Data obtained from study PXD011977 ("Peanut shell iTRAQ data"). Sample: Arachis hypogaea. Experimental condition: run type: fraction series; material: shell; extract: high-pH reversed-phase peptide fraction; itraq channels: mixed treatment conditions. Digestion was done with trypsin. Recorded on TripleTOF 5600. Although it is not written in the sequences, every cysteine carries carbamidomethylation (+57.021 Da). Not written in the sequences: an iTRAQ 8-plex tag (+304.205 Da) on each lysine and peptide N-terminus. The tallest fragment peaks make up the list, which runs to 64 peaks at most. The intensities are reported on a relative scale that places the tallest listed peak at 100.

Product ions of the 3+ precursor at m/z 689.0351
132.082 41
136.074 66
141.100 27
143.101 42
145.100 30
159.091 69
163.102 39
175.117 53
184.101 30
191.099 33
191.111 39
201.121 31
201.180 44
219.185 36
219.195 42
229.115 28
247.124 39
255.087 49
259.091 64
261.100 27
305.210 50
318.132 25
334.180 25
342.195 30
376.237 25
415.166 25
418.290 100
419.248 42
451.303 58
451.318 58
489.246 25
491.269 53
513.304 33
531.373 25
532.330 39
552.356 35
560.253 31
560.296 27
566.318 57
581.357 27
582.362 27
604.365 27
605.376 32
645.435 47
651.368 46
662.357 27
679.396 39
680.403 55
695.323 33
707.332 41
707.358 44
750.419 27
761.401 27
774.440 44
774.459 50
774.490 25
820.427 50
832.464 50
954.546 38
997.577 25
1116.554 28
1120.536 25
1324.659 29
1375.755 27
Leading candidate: ADLLDIN[+0.9840]GQIFAEQGR
Confidence: favoured, 65%
Observed mass: 2064.083 Da
Identified fragments:
175.117 y1
491.269 b2
832.464 b5
305.210 whole tag
820.427 y7
707.358 y6
604.365 b3
1120.536 y10
489.246 y4